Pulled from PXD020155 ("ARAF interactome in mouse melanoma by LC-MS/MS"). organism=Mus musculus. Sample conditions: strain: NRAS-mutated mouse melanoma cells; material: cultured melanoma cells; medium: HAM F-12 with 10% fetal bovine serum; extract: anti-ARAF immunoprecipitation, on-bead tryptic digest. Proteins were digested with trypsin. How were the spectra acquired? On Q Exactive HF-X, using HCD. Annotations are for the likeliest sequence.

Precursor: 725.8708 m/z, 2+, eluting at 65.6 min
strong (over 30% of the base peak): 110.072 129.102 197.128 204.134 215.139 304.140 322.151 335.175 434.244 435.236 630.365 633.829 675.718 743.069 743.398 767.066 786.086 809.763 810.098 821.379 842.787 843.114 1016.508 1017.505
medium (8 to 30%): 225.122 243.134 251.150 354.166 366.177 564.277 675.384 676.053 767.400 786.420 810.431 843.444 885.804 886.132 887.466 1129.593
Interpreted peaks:
y2+ +GK: 204.134
y3+ +M: 335.175
y4+ +V: 434.244
y6+ +PV: 630.365
y9+ +AAD: 887.466
y10+ +E: 1016.508
y11+ +L: 1129.593
y12++ +H: 633.829
b3+ +PSH: 322.151
b4+ +L: 435.236
b5+ +E: 564.277
b8+ +AAD: 821.379
b10+ +PV: 1017.505
y1-H2O+: 129.102
b3-H2O+: 304.140
int(PV): 197.128
int(LE-CO): 215.139
int(LE-H2O): 225.122
int(LE): 243.134
int(HL): 251.150
immonium H: 110.072
Interpretation: PSHLEAADPVVMGK
Certainty: almost certain, 99%
Other possibilities: none
Protein's organism: Mus musculus | Precursor neutral mass: 1449.727 Da | Cleavage: one end was not made by the enzyme | Residues the ladder does not order: P1-S2, A6-D8, P9-V10, G13-K14